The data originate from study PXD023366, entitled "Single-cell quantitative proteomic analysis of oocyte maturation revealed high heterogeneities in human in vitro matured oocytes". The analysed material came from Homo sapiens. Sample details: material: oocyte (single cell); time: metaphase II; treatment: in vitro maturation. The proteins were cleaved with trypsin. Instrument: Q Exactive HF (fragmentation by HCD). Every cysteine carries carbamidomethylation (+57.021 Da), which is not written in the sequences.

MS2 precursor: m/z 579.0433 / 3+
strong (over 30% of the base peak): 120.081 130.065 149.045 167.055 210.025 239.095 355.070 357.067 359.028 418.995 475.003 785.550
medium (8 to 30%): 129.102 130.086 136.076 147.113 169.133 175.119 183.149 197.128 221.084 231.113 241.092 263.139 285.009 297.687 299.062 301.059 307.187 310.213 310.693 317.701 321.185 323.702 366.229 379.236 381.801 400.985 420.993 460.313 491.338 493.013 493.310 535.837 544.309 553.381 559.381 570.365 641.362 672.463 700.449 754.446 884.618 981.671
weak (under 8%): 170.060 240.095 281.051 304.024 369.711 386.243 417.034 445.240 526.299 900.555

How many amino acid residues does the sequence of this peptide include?
Its length is 16 residues.

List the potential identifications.
- STQKVPIPVLLVSLLK - 99%

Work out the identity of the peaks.
y1-H2O 129.102, y1-NH3 130.086, y1 147.113, b6++ 321.185, b4 445.240, y4 460.313, y9++ 491.338, b5-H2O 526.299, b5 544.309, y5 559.381, b6 641.362, y6 672.463, b7 754.446, y7 785.550, y8 884.618, y9 981.671

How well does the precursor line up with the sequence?
Against the calculated m/z of 579.0412, the error is +3.6 ppm.

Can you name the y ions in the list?
y1, y4, y5, y6, y7, y8 and y9.

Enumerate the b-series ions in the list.
b4, b5, b6 and b7.

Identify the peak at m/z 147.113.
m/z 147.113, ion y1, the last residue (K), charge 1+.